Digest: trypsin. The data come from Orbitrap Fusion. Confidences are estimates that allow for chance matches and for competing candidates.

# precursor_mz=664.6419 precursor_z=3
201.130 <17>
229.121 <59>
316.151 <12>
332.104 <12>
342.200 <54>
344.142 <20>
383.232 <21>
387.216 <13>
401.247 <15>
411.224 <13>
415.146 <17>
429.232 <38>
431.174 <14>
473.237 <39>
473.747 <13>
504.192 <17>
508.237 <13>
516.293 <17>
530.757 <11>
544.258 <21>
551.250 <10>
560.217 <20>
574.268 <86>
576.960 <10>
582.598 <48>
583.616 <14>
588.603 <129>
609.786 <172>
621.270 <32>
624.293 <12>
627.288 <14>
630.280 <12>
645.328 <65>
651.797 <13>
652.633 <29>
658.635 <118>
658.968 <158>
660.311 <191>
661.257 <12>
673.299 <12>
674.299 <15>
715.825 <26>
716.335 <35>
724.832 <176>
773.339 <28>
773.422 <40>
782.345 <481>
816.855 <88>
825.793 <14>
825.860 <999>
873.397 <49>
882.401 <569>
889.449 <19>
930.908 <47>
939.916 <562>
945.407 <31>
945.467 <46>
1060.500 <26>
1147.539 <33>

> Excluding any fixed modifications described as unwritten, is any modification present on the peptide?
The answer is no.

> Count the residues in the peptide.
18 amino acid residues.

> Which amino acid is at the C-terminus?
Arginine (R).

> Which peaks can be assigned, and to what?
mz,ion
516.293,y(4)
645.328,y(5) +E
773.422,y(6) +K
387.216,y(6)++
945.467,y(8) +GD
473.237,y(8)++
1060.500,y(9) +D
530.757,y(9)++
1147.539,y(10) +S
574.268,y(10)++
609.786,y(11)++ +A
660.311,y(12)++ +T
724.832,y(13)++ +E
782.345,y(14)++ +D
825.860,y(15)++ +S
882.401,y(16)++ +L
588.603,y(16)+++
939.916,y(17)++ +D
229.121,b(2) +LD
342.200,b(3) +L
429.232,b(4) +S
544.258,b(5) +D
673.299,b(6) +E
674.299,b(13)++
651.797,y(12)-NH3++
715.825,y(13)-H2O++
773.339,y(14)-H2O++
816.855,y(15)-H2O++
873.397,y(16)-H2O++
930.908,y(17)-H2O++
411.224,b(4)-H2O
658.635,p-H2O+++
658.968,p-NH3+++
316.151,int. DLS
431.174,int. DLSD

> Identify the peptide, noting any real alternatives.
LDLSDETASDGDKEQNVR - almost certain